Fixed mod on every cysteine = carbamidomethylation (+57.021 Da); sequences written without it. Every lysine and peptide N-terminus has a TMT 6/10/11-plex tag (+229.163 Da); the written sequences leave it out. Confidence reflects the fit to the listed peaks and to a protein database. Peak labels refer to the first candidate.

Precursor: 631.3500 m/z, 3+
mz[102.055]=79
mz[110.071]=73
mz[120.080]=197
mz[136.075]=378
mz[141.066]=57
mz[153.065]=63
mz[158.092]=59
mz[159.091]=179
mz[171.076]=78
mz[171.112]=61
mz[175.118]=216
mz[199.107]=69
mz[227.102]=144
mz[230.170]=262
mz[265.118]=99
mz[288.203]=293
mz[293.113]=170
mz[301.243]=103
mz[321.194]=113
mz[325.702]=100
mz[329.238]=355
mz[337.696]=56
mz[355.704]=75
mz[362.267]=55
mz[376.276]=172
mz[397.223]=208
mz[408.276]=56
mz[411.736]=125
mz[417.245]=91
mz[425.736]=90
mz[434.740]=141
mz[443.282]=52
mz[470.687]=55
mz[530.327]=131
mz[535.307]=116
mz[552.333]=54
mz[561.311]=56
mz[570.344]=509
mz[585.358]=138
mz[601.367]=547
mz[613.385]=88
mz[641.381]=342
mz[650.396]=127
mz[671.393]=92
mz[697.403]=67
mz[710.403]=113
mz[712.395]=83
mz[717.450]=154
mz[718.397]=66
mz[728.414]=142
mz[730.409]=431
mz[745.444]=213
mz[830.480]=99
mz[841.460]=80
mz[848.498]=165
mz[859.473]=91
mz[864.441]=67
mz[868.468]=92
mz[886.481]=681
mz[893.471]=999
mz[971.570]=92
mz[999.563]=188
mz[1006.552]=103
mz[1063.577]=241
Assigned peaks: 175.118 [y1]; 288.203 [y2]; 417.245 [y3]; 530.327 [y4]; 601.367 [y5]; 730.409 [y6]; 893.471 [y7]; 1006.552 [y8]; 1063.577 [y9]; 329.238 [b1]; 570.344 [b4]; 641.381 [b5]; 728.414 [b6]; 886.481 [b8]; 999.563 [b9]; 158.092 [y1-NH3]; 712.395 [y6-H2O]; 408.276 [b2-H2O]; 552.333 [b4-H2O]; 710.403 [b6-H2O]; 868.468 [b8-H2O]; 301.243 [a1]; 613.385 [a5]; 971.570 [a9]; 171.112 [internal GI]; 265.118 [internal YE-CO]; 293.113 [internal YE]; 102.055 [imm E]; 136.075 [imm Y]; 230.170 [tag ion]
Rank 1: VPSGASTGIYEALELR
Confidence: almost certain, 99%
Formula: C81[13C]4H139N20[15N]O27 | Calculated mass: 1891.0254 Da | Bond coverage: 13 of 15

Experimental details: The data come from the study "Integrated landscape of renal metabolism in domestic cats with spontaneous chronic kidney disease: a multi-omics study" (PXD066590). Source species: Felis catus. Digestion was done with trypsin. MS used: Orbitrap Fusion Lumos.